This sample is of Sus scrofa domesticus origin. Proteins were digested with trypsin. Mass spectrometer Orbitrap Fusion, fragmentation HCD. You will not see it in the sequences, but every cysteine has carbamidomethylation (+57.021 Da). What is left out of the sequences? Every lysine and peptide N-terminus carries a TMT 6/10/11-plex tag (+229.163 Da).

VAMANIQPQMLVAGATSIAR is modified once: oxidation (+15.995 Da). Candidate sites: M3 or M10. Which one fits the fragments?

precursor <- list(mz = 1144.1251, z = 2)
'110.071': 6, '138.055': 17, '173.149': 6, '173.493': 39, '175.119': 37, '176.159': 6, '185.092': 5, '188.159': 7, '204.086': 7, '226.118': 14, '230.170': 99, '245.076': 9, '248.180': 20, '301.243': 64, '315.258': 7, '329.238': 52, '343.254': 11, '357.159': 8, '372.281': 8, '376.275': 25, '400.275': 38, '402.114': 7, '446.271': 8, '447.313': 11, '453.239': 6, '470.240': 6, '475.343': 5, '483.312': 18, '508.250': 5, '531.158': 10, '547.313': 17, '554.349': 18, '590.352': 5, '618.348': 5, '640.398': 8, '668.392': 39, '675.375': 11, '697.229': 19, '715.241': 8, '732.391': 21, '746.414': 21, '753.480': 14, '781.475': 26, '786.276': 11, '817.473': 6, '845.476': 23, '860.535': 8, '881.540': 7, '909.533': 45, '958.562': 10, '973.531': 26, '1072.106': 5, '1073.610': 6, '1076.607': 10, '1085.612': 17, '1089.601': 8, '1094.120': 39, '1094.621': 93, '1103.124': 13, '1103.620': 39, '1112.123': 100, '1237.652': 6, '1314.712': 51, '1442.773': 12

M3 is the site: VAM[+15.9949]ANIQPQMLVAGATSIAR. On the basis of b5 at 732.391, b7 at 973.531 and y13 at 1314.712, the site that fits is M3, not M10.

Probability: 0.99
Labelled peaks: [(175.119, "y1"), (230.170, "tag ion"), (301.243, "a1"), (329.238, "b1"), (357.159, "int(PQM)"), (372.281, "a2"), (400.275, "b2"), (446.271, "y4"), (470.240, "int(PQML)"), (483.312, "b3-CH4SO"), (547.313, "b3"), (554.349, "b4-CH4SO"), (590.352, "a4"), (618.348, "b4"), (668.392, "b5-CH4SO"), (675.375, "y7"), (732.391, "b5"), (746.414, "y8"), (781.475, "b6-CH4SO"), (817.473, "a6"), (845.476, "b6"), (909.533, "b7-CH4SO"), (958.562, "y10"), (973.531, "b7"), (1089.601, "y11"), (1112.123, "precursor-CH4SO²⁺"), (1314.712, "y13"), (1442.773, "b11")]